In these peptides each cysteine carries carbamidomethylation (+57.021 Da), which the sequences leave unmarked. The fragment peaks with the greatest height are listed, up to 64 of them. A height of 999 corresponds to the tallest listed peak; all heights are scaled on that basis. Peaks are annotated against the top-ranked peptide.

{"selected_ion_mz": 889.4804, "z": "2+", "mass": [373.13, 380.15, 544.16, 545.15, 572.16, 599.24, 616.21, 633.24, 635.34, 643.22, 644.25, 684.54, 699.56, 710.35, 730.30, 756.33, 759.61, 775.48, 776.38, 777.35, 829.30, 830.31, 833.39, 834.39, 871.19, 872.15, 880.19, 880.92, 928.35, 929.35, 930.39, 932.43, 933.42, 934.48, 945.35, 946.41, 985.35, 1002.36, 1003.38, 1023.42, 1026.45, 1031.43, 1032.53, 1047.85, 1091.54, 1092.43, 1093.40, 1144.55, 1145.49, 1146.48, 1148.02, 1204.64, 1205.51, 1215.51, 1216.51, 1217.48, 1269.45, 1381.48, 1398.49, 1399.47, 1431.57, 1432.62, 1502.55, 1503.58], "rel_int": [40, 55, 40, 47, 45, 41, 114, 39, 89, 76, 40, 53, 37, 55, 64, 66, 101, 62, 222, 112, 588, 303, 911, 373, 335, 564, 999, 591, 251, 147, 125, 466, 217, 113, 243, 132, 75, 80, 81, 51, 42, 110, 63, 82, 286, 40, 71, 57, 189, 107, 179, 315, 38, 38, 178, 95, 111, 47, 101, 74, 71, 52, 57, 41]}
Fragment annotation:
- y3, 380.15
- b5-H2O, 544.16
- b5-NH3, 545.15
- b6-NH3, 616.21
- b6, 633.24
- b7-NH3, 730.30
- y6, 776.38
- y6 M+1, 777.35
- b8-NH3, 829.30
- b8-NH3 M+1, 830.31
- y7, 833.39
- y7 M+1, 834.39
- p-H2O(2+), 880.19
- b9-NH3, 928.35
- b9-NH3 M+1, 929.35
- y8, 932.43
- y8 M+1, 933.42
- b9, 945.35
- b9 M+1, 946.41
- b10-NH3, 985.35
- b10, 1002.36
- y9, 1031.43
- y9 M+1, 1032.53
- y10, 1145.49
- y10 M+1, 1146.48
- y11, 1216.51
- y11 M+1, 1217.48
- b13, 1398.49
- b13 M+1, 1399.47
- y13, 1431.57
- y13 M+1, 1432.62
Likeliest peptide: QFASQANVVGPWIQTK[Label:2H(4)]
Chance of being right: 99%
Modifications: a SILAC label on K16 | Elemental formula: C81H120[2H]4N22O23 | Precursor error: +0.1 ppm | Source protein: Alpha-actinin-4 (ACTN4, O43707) | Residues: 653-668

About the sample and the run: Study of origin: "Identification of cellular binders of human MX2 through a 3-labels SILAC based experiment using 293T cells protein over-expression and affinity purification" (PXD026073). The sample derives from Homo sapiens. Protease: trypsin. Source instrument: LTQ Orbitrap Velos. Fragments were measured at unit resolution, so match them within 0.5 m/z.